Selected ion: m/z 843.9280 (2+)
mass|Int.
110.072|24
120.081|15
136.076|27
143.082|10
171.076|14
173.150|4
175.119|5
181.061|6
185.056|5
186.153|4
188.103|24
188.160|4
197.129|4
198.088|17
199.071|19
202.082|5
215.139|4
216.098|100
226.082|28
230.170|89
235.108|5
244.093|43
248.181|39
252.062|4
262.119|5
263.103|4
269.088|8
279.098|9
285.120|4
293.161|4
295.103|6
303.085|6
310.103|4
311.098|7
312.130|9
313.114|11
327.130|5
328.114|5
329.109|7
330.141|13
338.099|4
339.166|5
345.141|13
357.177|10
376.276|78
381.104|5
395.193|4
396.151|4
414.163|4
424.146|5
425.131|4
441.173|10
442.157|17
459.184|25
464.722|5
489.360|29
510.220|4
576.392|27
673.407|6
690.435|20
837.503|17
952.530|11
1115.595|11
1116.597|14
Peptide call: NTNEIYDFNSLK[+229.1629]
ID confidence: 0.99
Not ruled out: none in contention
Calculated mass: 1685.8464 Da | Cleavages seen: 10 of 11 | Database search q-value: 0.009 | Source protein: Lactoylglutathione lyase (glxI, Q71KM3) | Organism: Plasmodium falciparum | Neutral mass: 1685.841 Da | Stretches of unproven order: N1-T2
Ions assigned: 120.08 is immonium F, 136.08 is immonium Y, 188.10 is a2, 198.09 is b2-H2O, 199.07 is b2-NH3, 202.08 is int. NS, 216.10 is b2, 226.08 is int. NE-H2O, 230.17 is whole tag, 235.11 is int. DF-CO, 244.09 is int. NE, 262.12 is int. FN, 263.10 is int. DF, 279.10 is int. YD, 312.13 is b3-H2O, 313.11 is b3-NH3, 327.13 is int. TNE-H2O, 330.14 is b3, 339.17 is int. NEI-H2O, 345.14 is int. TNE, 357.18 is int. NEI, 376.28 is y1, 441.17 is b4-H2O, 442.16 is b4-NH3, 459.18 is b4, 489.36 is y2, 576.39 is y3, 673.41 is y4-NH3, 690.44 is y4, 837.50 is y5, 952.53 is y6, 1115.60 is y7, 1116.60 is y7 isotope

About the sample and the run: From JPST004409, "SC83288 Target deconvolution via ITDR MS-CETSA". Taxon: Plasmodium falciparum. Target deconvolution of the antimalarial compound SC83288 in live Plasmodium falciparum using isothermal dose-response mass spectrometry cellular thermal shift assay (ITDR-MS-CETSA). Cells were treated with a 10-point drug concentration range plus DMSO, heated at one of four temperatures (37, 50, 55, 60 °C), and the dose series was multiplexed by TMT labelling and split into 20 high-pH fractions per temperature. Experimental condition: run type: fraction series; material: live cells; treatment: SC83288 dose series and vehicle (DMSO); thermal challenge temperature: 37 °C; TMT channels: 10-point SC83288 concentration range and DMSO; fraction: 8. The peptides result from digestion with trypsin. Fragment spectra were generated by HCD and measured on Q Exactive.